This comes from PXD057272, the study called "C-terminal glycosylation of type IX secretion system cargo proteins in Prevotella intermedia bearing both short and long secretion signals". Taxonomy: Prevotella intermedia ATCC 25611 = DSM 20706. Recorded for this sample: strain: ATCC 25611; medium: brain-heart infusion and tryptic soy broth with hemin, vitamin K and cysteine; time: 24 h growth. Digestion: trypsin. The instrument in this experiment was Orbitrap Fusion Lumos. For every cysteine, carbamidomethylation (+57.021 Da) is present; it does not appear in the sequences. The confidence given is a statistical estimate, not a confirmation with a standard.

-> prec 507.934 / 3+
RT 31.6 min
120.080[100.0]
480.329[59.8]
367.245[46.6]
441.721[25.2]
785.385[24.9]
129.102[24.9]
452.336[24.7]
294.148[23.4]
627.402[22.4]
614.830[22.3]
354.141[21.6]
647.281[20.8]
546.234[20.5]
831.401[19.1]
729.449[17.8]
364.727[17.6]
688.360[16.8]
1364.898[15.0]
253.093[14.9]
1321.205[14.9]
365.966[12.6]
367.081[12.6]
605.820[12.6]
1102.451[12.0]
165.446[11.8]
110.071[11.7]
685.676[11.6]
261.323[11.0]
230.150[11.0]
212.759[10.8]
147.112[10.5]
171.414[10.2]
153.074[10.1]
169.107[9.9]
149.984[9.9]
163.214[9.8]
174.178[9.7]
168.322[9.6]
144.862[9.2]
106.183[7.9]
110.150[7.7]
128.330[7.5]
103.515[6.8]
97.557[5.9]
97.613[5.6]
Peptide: RPLIFTFTHDM(ox)K 99%
Modifications: oxidation on M11
Theoretical neutral mass: 1520.7810 Da
Observed mass: 1520.780 Da
Order not fixed by the main ion series: R1-L3, H9-D10
Annotated peaks: imm(F) (120.080); b4 (480.329); b3 (367.245); y1-H2O (129.102); a4 (452.336); y2 (294.148); b5 (627.402); b10(2+) (614.830); internal THD (354.141); y5 (647.281); y4 (546.234); y7-CH4SO (831.401); b6(2+) (364.727); internal HD (253.093); b10-H2O(2+) (605.820); imm(H) (110.071); y2-CH4SO (230.150); y1 (147.112)